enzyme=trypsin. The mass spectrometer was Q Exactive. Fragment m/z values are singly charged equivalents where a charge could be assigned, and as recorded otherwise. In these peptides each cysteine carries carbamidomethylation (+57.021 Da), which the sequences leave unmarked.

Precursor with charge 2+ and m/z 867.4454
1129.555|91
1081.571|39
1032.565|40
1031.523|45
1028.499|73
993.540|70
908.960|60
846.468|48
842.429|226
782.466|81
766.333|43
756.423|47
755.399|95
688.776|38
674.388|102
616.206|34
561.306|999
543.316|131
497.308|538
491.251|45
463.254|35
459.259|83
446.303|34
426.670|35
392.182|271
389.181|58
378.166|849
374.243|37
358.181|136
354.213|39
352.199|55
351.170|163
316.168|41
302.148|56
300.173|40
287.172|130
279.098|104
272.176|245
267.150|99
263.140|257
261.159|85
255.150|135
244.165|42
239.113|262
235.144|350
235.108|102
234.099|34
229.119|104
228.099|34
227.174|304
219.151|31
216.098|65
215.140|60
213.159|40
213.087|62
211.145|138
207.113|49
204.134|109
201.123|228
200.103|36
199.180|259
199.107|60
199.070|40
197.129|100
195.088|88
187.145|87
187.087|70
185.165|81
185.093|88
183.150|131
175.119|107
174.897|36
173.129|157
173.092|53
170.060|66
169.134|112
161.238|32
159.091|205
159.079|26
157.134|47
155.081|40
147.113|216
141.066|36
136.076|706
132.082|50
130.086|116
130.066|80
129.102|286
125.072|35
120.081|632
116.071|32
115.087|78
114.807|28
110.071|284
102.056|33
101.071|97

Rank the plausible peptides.
VYDLYSFTALPLM(+15.99)GK
Estimated probability: 0.99

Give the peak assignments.
120.081 (F immonium); 129.102 (y1-18); 130.086 (y1-17); 136.076 (Y immonium); 147.113 (y1); 204.134 (y2); 235.144 (a2); 263.140 (b2); 287.172 (y3-64); 351.170 (y3); 358.181 (int PLM(+15.99)); 378.166 (b3); 392.182 (int YDL); 463.254 (a4); 491.251 (b4); 497.308 (y5-64); 561.306 (y5); 674.388 (y6); 846.468 (y8); 993.540 (y9)

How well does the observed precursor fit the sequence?
The computed m/z is 867.4446; the error is therefore +1.0 ppm.